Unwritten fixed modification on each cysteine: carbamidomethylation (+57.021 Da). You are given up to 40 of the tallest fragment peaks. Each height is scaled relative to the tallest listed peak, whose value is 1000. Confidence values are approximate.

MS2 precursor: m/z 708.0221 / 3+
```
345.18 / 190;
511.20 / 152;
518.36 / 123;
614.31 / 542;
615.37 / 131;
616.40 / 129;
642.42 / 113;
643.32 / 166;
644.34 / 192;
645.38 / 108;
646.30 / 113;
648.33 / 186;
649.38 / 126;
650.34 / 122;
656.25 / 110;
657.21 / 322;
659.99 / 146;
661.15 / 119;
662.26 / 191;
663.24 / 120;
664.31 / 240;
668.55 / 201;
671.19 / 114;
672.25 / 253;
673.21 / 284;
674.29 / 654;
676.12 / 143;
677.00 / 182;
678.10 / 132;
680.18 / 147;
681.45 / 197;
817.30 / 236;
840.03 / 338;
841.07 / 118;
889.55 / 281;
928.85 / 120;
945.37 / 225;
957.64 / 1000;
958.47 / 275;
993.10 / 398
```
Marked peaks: [(345.18, "y(3)+"), (518.36, "b(11)++"), (840.03, "b(17)++"), (889.55, "b(18)++"), (928.85, "y(18)++ or b(19)-H2O++"), (957.64, "y(19)++"), (993.10, "y(20)++")]
Likeliest peptide: HAGGVGVRGDEATEVENVPTK (prob. 90%)
Modified residues: none
Formula: C88H144N28O33
Intensity explained: 27%
Organism: Trypanosoma cruzi
Precursor neutral mass: 2121.044 Da

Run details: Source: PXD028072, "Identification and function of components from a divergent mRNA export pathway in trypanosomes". Sample from Trypanosoma cruzi Dm28c. The study looks for protein interactors of the mRNA export factors TcSub2 and TceIF4AIII in Trypanosoma cruzi, to find new parts of the trypanosome mRNA maturation and export machinery. Each bait purification is paired with a wild-type control purification. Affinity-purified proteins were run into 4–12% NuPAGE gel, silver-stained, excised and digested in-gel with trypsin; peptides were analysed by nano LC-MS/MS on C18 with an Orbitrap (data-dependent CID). Recorded for this sample: strain: Dm28c; genotype: wild type. Cleaved with trypsin. MS instrument: LTQ Orbitrap XL ETD. Fragments were measured at unit resolution, so match them within 0.5 m/z.